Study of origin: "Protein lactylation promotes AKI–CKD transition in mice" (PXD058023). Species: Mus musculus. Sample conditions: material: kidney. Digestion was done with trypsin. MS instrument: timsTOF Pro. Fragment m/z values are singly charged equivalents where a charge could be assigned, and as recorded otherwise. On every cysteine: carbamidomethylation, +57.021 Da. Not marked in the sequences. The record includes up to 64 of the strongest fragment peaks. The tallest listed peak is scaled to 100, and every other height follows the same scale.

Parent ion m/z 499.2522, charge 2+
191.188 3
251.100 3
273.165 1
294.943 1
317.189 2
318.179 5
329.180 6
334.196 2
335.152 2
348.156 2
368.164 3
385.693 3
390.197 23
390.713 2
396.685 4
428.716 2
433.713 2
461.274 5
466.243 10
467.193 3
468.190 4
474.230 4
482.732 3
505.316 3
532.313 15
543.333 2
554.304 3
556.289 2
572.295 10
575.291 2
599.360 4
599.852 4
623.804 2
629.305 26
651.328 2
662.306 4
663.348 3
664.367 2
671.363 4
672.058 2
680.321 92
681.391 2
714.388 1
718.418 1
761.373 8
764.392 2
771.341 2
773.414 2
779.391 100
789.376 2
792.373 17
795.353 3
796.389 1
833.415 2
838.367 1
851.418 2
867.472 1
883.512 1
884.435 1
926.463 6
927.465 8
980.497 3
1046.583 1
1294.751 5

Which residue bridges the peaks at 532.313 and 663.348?
Peak-to-peak difference 131.035; matches methionine (M), residue mass 131.040.

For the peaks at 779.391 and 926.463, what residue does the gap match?
It works out to 147.072, which fits phenylalanine (F) (residue mass 147.068).

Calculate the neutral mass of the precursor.
With 1.00728 as the proton mass, (m/z − 1.00728) × 2 = 996.490 Da.

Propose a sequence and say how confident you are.
AFVK[+86.0368]MCR (confidence 90%)

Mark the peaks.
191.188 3 n/a
251.100 3 n/a
273.165 1 n/a
294.943 1 n/a
317.189 2 n/a
318.179 5 b3
329.180 6 n/a
334.196 2 n/a
335.152 2 y2
348.156 2 n/a
368.164 3 n/a
385.693 3 n/a
390.197 23 y5++
390.713 2 n/a
396.685 4 n/a
428.716 2 n/a
433.713 2 n/a
461.274 5 internal FVK[+86.0368]
466.243 10 n/a
467.193 3 n/a
468.190 4 n/a
474.230 4 n/a
482.732 3 n/a
505.316 3 n/a
532.313 15 b4
543.333 2 n/a
554.304 3 n/a
556.289 2 n/a
572.295 10 n/a
575.291 2 n/a
599.360 4 n/a
599.852 4 n/a
623.804 2 n/a
629.305 26 n/a
651.328 2 n/a
662.306 4 n/a
663.348 3 b5
664.367 2 n/a
671.363 4 n/a
672.058 2 n/a
680.321 92 y4
681.391 2 n/a
714.388 1 n/a
718.418 1 n/a
761.373 8 n/a
764.392 2 n/a
771.341 2 n/a
773.414 2 n/a
779.391 100 y5
789.376 2 n/a
792.373 17 n/a
795.353 3 n/a
796.389 1 n/a
833.415 2 n/a
838.367 1 n/a
851.418 2 n/a
867.472 1 n/a
883.512 1 n/a
884.435 1 n/a
926.463 6 y6
927.465 8 n/a
980.497 3 n/a
1046.583 1 n/a
1294.751 5 n/a

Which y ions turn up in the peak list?
y2, y4, y5 and y6.

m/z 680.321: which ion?
At m/z 680.321: y4, corresponding to the last 4 residues (KMCR), charge 1+.